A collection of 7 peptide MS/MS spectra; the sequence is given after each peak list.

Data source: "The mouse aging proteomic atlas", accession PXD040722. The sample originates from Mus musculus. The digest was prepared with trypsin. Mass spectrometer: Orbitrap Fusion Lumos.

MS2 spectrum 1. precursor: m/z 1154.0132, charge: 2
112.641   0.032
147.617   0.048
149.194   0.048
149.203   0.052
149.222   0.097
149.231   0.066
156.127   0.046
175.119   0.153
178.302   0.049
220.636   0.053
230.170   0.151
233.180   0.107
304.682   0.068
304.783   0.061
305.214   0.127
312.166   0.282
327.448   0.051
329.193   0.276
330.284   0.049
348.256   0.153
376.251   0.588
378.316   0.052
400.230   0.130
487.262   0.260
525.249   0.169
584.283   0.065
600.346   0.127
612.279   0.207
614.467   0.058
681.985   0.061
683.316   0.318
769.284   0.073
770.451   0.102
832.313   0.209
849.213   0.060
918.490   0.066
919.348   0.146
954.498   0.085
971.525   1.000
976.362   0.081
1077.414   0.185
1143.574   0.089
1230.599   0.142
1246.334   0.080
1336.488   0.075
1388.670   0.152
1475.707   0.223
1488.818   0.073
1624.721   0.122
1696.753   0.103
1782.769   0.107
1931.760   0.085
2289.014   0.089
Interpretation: [+304.2071]-AC[+45.9877]SAC[+45.9877]SGTSGDNSAVISAPGR, 0.90
Species: Mus musculus
Fragment matches:
112.641   0.032 unknown
147.617   0.048 unknown
149.194   0.048 unknown
149.203   0.052 unknown
149.222   0.097 unknown
149.231   0.066 unknown
156.127   0.046 unknown
175.119   0.153 y_1
178.302   0.049 unknown
220.636   0.053 unknown
230.170   0.151 unknown
233.180   0.107 unknown
304.682   0.068 unknown
304.783   0.061 unknown
305.214   0.127 tag ion
312.166   0.282 y_3-NH3
327.448   0.051 unknown
329.193   0.276 y_3
330.284   0.049 unknown
348.256   0.153 a_1
376.251   0.588 b_1
378.316   0.052 unknown
400.230   0.130 y_4
487.262   0.260 y_5
525.249   0.169 b_2
584.283   0.065 a_3
600.346   0.127 y_6
612.279   0.207 b_3
614.467   0.058 unknown
681.985   0.061 unknown
683.316   0.318 b_4
769.284   0.073 unknown
770.451   0.102 y_8
832.313   0.209 b_5
849.213   0.060 unknown
918.490   0.066 unknown
919.348   0.146 b_6
954.498   0.085 y_10-NH3
971.525   1.000 y_10
976.362   0.081 b_7
1077.414   0.185 b_8
1143.574   0.089 y_12
1230.599   0.142 y_13
1246.334   0.080 unknown
1336.488   0.075 b_11
1388.670   0.152 y_15
1475.707   0.223 y_16
1488.818   0.073 unknown
1624.721   0.122 unknown
1696.753   0.103 unknown
1782.769   0.107 y_19
1931.760   0.085 y_20
2289.014   0.089 unknown

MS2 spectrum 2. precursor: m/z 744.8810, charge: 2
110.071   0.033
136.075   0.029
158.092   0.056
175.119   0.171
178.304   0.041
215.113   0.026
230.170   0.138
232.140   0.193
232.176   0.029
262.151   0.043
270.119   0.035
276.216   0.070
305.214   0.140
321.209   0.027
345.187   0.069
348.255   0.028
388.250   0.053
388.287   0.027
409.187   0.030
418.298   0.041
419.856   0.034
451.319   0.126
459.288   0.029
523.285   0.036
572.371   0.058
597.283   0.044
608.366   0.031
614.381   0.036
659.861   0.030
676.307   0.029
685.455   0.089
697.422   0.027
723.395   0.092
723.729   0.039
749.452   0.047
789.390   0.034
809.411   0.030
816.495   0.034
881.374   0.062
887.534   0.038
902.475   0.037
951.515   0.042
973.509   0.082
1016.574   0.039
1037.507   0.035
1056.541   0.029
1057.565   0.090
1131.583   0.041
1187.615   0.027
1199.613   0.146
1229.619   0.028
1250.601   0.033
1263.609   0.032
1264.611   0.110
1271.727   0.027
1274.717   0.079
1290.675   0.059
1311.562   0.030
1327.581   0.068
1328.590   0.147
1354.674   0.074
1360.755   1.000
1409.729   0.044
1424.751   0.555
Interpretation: (tmtpro)-M(ox)ALLMAEM(ox)SR, 0.85; (tmtpro)-M(ox)ALLM(ox)AEMSR, 0.05
Localization is not certain.
Modified residues: a TMTpro tag on the N-terminus, oxidation on M1 and oxidation on M8
Theoretical neutral mass: 1487.7471 Da
Explained intensity: 23%
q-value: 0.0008
Species: Mus musculus
Fragment matches for the first candidate:
110.071   0.033 unknown
136.075   0.029 unknown
158.092   0.056 y_1-NH3
175.119   0.171 y_1
178.304   0.041 unknown
215.113   0.026 unknown
230.170   0.138 unknown
232.140   0.193 unknown
232.176   0.029 unknown
262.151   0.043 y_2
270.119   0.035 unknown
276.216   0.070 unknown
305.214   0.140 tag ion
321.209   0.027 unknown
345.187   0.069 y_3-CH4SO
348.255   0.028 unknown
388.250   0.053 unknown
388.287   0.027 unknown
409.187   0.030 y_3
418.298   0.041 unknown
419.856   0.034 unknown
451.319   0.126 unknown
459.288   0.029 b_2-CH4SO
523.285   0.036 b_2
572.371   0.058 b_3-CH4SO
597.283   0.044 unknown
608.366   0.031 a_3
614.381   0.036 unknown
659.861   0.030 unknown
676.307   0.029 y_6-CH4SO
685.455   0.089 b_4-CH4SO
697.422   0.027 unknown
723.395   0.092 unknown
723.729   0.039 unknown
749.452   0.047 b_4
789.390   0.034 y_7-CH4SO
809.411   0.030 unknown
816.495   0.034 b_5-CH4SO
881.374   0.062 unknown
887.534   0.038 b_6-CH4SO
902.475   0.037 y_8-CH4SO
951.515   0.042 b_6
973.509   0.082 y_9-CH4SO
1016.574   0.039 b_7-CH4SO
1037.507   0.035 y_9
1056.541   0.029 unknown
1057.565   0.090 unknown
1131.583   0.041 unknown
1187.615   0.027 unknown
1199.613   0.146 unknown
1229.619   0.028 unknown
1250.601   0.033 unknown
1263.609   0.032 unknown
1264.611   0.110 unknown
1271.727   0.027 unknown
1274.717   0.079 unknown
1290.675   0.059 unknown
1311.562   0.030 unknown
1327.581   0.068 unknown
1328.590   0.147 unknown
1354.674   0.074 unknown
1360.755   1.000 unknown
1409.729   0.044 unknown
1424.751   0.555 unknown

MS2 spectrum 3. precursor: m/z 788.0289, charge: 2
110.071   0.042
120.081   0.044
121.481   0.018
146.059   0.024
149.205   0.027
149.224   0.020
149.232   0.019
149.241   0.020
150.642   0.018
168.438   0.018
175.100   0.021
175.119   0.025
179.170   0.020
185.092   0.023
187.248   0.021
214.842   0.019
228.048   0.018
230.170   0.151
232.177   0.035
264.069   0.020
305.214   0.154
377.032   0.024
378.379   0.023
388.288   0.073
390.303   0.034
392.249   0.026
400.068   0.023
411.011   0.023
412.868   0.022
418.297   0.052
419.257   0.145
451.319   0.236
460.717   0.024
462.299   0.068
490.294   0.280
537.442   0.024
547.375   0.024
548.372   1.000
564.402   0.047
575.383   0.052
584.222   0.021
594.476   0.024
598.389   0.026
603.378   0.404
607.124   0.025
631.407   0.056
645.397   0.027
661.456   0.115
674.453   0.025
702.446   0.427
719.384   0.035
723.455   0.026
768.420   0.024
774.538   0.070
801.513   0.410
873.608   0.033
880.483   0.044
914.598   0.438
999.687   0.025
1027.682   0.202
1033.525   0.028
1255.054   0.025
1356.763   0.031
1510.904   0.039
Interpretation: (tmtpro)-NAIVVLIPK(tmtpro), 0.99
Modified residues: a TMTpro tag on the N-terminus and a TMTpro tag on K9
Theoretical neutral mass: 1574.0416 Da
Explained intensity: 74%
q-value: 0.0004
Species: Mus musculus
Fragment matches:
110.071   0.042 unknown
120.081   0.044 unknown
121.481   0.018 unknown
146.059   0.024 unknown
149.205   0.027 unknown
149.224   0.020 unknown
149.232   0.019 unknown
149.241   0.020 unknown
150.642   0.018 unknown
168.438   0.018 unknown
175.100   0.021 unknown
175.119   0.025 unknown
179.170   0.020 unknown
185.092   0.023 unknown
187.248   0.021 unknown
214.842   0.019 unknown
228.048   0.018 unknown
230.170   0.151 unknown
232.177   0.035 unknown
264.069   0.020 unknown
305.214   0.154 tag ion
377.032   0.024 unknown
378.379   0.023 unknown
388.288   0.073 unknown
390.303   0.034 unknown
392.249   0.026 unknown
400.068   0.023 unknown
411.011   0.023 unknown
412.868   0.022 unknown
418.297   0.052 unknown
419.257   0.145 b_1
451.319   0.236 y_1
460.717   0.024 unknown
462.299   0.068 a_2
490.294   0.280 b_2
537.442   0.024 unknown
547.375   0.024 unknown
548.372   1.000 y_2
564.402   0.047 unknown
575.383   0.052 a_3
584.222   0.021 unknown
594.476   0.024 unknown
598.389   0.026 unknown
603.378   0.404 b_3
607.124   0.025 unknown
631.407   0.056 unknown
645.397   0.027 unknown
661.456   0.115 y_3
674.453   0.025 a_4
702.446   0.427 b_4
719.384   0.035 unknown
723.455   0.026 unknown
768.420   0.024 unknown
774.538   0.070 y_4
801.513   0.410 b_5
873.608   0.033 y_5
880.483   0.044 unknown
914.598   0.438 b_6
999.687   0.025 a_7
1027.682   0.202 b_7
1033.525   0.028 unknown
1255.054   0.025 unknown
1356.763   0.031 unknown
1510.904   0.039 unknown

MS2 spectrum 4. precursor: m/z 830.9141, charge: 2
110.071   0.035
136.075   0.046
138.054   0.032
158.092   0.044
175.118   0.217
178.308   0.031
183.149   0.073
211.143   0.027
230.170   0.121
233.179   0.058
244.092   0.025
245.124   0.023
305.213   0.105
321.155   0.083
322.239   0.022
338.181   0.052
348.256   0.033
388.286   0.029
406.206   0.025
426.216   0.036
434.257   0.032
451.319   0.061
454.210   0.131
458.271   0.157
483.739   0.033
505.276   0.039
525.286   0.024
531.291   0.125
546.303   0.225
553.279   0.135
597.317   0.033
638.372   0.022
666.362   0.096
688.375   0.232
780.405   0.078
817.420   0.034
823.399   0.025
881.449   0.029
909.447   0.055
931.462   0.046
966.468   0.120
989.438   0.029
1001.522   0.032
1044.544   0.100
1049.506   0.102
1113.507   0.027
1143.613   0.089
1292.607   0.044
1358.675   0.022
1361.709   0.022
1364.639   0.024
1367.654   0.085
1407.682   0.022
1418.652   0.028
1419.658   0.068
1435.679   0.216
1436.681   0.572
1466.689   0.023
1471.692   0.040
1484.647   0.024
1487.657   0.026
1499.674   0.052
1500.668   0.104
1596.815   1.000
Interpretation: [+304.2071]-C[+45.9877]VLNEGM[+15.9949]PIYR, 0.90
Species: Mus musculus
Fragment matches:
110.071   0.035 unknown
136.075   0.046 Imm-Y
138.054   0.032 unknown
158.092   0.044 y_1-NH3
175.118   0.217 y_1
178.308   0.031 unknown
183.149   0.073 unknown
211.143   0.027 unknown
230.170   0.121 unknown
233.179   0.058 unknown
244.092   0.025 unknown
245.124   0.023 unknown
305.213   0.105 tag ion
321.155   0.083 y_2-NH3
322.239   0.022 unknown
338.181   0.052 y_2
348.256   0.033 unknown
388.286   0.029 unknown
406.206   0.025 unknown
426.216   0.036 a_1
434.257   0.032 unknown
451.319   0.061 unknown
454.210   0.131 b_1
458.271   0.157 unknown
483.739   0.033 unknown
505.276   0.039 unknown
525.286   0.024 a_2
531.291   0.125 y_4-NH3
546.303   0.225 unknown
553.279   0.135 b_2
597.317   0.033 unknown
638.372   0.022 a_3
666.362   0.096 b_3
688.375   0.232 y_6-CH4SO
780.405   0.078 b_4
817.420   0.034 y_7-CH4SO
823.399   0.025 unknown
881.449   0.029 a_5
909.447   0.055 b_5
931.462   0.046 y_8-CH4SO
966.468   0.120 b_6
989.438   0.029 unknown
1001.522   0.032 unknown
1044.544   0.100 y_9-CH4SO
1049.506   0.102 b_7-CH4SO
1113.507   0.027 b_7
1143.613   0.089 y_10-CH4SO
1292.607   0.044 unknown
1358.675   0.022 unknown
1361.709   0.022 unknown
1364.639   0.024 unknown
1367.654   0.085 unknown
1407.682   0.022 unknown
1418.652   0.028 unknown
1419.658   0.068 unknown
1435.679   0.216 unknown
1436.681   0.572 unknown
1466.689   0.023 unknown
1471.692   0.040 unknown
1484.647   0.024 unknown
1487.657   0.026 unknown
1499.674   0.052 unknown
1500.668   0.104 unknown
1596.815   1.000 unknown

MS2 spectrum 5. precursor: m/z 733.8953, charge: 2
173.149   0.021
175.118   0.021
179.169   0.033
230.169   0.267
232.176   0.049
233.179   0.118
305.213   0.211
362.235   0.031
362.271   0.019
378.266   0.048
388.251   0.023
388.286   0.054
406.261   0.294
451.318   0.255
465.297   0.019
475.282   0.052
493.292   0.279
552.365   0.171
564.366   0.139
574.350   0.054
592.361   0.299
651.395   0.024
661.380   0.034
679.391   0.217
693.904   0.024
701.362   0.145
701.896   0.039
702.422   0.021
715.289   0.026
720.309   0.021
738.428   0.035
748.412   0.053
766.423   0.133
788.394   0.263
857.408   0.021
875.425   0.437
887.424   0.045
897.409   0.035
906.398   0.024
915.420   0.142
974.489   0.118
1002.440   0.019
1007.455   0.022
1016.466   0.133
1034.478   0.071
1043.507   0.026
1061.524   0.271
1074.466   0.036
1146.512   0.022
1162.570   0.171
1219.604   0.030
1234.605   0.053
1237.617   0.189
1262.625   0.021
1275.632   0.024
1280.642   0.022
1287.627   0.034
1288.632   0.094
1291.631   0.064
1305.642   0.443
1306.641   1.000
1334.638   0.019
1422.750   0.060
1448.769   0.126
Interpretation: [+304.2071]-TSVSSC[+45.9877]TK[+304.2071], 0.90
Species: Mus musculus
Fragment matches:
173.149   0.021 unknown
175.118   0.021 unknown
179.169   0.033 unknown
230.169   0.267 unknown
232.176   0.049 unknown
233.179   0.118 unknown
305.213   0.211 tag ion
362.235   0.031 unknown
362.271   0.019 unknown
378.266   0.048 a_1
388.251   0.023 unknown
388.286   0.054 unknown
406.261   0.294 b_1
451.318   0.255 y_1
465.297   0.019 a_2
475.282   0.052 b_2-H2O
493.292   0.279 b_2
552.365   0.171 y_2
564.366   0.139 a_3
574.350   0.054 b_3-H2O
592.361   0.299 b_3
651.395   0.024 a_4
661.380   0.034 b_4-H2O
679.391   0.217 b_4
693.904   0.024 unknown
701.362   0.145 y_3
701.896   0.039 unknown
702.422   0.021 unknown
715.289   0.026 unknown
720.309   0.021 unknown
738.428   0.035 a_5
748.412   0.053 b_5-H2O
766.423   0.133 b_5
788.394   0.263 y_4
857.408   0.021 y_5-H2O
875.425   0.437 y_5
887.424   0.045 a_6
897.409   0.035 b_6-H2O
906.398   0.024 unknown
915.420   0.142 b_6
974.489   0.118 y_6
1002.440   0.019 unknown
1007.455   0.022 unknown
1016.466   0.133 b_7
1034.478   0.071 unknown
1043.507   0.026 y_7-H2O
1061.524   0.271 y_7
1074.466   0.036 unknown
1146.512   0.022 unknown
1162.570   0.171 unknown
1219.604   0.030 unknown
1234.605   0.053 unknown
1237.617   0.189 unknown
1262.625   0.021 unknown
1275.632   0.024 unknown
1280.642   0.022 unknown
1287.627   0.034 unknown
1288.632   0.094 unknown
1291.631   0.064 unknown
1305.642   0.443 unknown
1306.641   1.000 unknown
1334.638   0.019 unknown
1422.750   0.060 unknown
1448.769   0.126 unknown

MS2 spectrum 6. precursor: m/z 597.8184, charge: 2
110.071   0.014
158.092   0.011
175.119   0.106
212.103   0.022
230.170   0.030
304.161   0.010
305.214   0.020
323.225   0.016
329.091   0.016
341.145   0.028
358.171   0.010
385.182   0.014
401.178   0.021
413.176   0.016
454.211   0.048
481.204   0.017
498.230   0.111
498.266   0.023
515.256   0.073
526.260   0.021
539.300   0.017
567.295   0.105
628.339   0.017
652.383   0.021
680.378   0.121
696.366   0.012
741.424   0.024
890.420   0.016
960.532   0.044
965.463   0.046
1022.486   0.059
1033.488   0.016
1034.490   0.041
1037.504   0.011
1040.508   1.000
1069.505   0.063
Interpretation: [+304.2071]-C[+45.9877]IIPNER, 0.90
Species: Mus musculus
Fragment matches:
110.071   0.014 unknown
158.092   0.011 y_1-NH3
175.119   0.106 y_1
212.103   0.022 unknown
230.170   0.030 unknown
304.161   0.010 y_2
305.214   0.020 tag ion
323.225   0.016 unknown
329.091   0.016 unknown
341.145   0.028 PNE internal
358.171   0.010 unknown
385.182   0.014 unknown
401.178   0.021 y_3-NH3
413.176   0.016 unknown
454.211   0.048 b_1
481.204   0.017 unknown
498.230   0.111 y_4-NH3
498.266   0.023 unknown
515.256   0.073 y_4
526.260   0.021 unknown
539.300   0.017 a_2
567.295   0.105 b_2
628.339   0.017 y_5
652.383   0.021 a_3
680.378   0.121 b_3
696.366   0.012 unknown
741.424   0.024 y_6
890.420   0.016 unknown
960.532   0.044 unknown
965.463   0.046 unknown
1022.486   0.059 unknown
1033.488   0.016 unknown
1034.490   0.041 unknown
1037.504   0.011 unknown
1040.508   1.000 unknown
1069.505   0.063 unknown

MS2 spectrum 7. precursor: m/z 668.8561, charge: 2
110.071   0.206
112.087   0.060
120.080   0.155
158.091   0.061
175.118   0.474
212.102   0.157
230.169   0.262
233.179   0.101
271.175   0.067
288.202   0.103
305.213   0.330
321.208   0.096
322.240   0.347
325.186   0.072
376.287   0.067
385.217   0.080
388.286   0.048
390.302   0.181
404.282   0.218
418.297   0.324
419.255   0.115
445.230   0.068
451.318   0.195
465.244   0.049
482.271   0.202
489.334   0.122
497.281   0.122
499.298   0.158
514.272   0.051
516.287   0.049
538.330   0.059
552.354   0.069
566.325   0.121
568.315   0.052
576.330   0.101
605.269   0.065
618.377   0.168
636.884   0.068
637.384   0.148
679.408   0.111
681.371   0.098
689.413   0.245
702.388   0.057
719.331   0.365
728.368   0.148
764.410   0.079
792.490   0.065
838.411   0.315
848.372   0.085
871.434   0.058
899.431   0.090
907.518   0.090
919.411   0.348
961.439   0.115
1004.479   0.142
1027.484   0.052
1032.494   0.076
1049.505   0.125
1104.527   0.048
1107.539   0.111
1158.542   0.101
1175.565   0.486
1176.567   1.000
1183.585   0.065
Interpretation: [+304.2071]-IAEAC[+45.9877]PNIR, 0.90
Species: Mus musculus
Fragment matches:
110.071   0.206 unknown
112.087   0.060 Imm-R-NH3
120.080   0.155 unknown
158.091   0.061 y_1-NH3
175.118   0.474 y_1
212.102   0.157 unknown
230.169   0.262 unknown
233.179   0.101 unknown
271.175   0.067 y_2-NH3
288.202   0.103 y_2
305.213   0.330 tag ion
321.208   0.096 unknown
322.240   0.347 unknown
325.186   0.072 PNI internal
376.287   0.067 unknown
385.217   0.080 y_3-NH3
388.286   0.048 unknown
390.302   0.181 a_1
404.282   0.218 unknown
418.297   0.324 b_1
419.255   0.115 unknown
445.230   0.068 unknown
451.318   0.195 unknown
465.244   0.049 unknown
482.271   0.202 y_4-NH3
489.334   0.122 b_2
497.281   0.122 unknown
499.298   0.158 y_4
514.272   0.051 unknown
516.287   0.049 unknown
538.330   0.059 unknown
552.354   0.069 unknown
566.325   0.121 unknown
568.315   0.052 unknown
576.330   0.101 unknown
605.269   0.065 unknown
618.377   0.168 b_3
636.884   0.068 unknown
637.384   0.148 unknown
679.408   0.111 unknown
681.371   0.098 unknown
689.413   0.245 b_4
702.388   0.057 unknown
719.331   0.365 y_6
728.368   0.148 unknown
764.410   0.079 unknown
792.490   0.065 unknown
838.411   0.315 b_5
848.372   0.085 y_7
871.434   0.058 unknown
899.431   0.090 unknown
907.518   0.090 unknown
919.411   0.348 y_8
961.439   0.115 unknown
1004.479   0.142 unknown
1027.484   0.052 unknown
1032.494   0.076 unknown
1049.505   0.125 b_7
1104.527   0.048 unknown
1107.539   0.111 unknown
1158.542   0.101 unknown
1175.565   0.486 unknown
1176.567   1.000 unknown
1183.585   0.065 unknown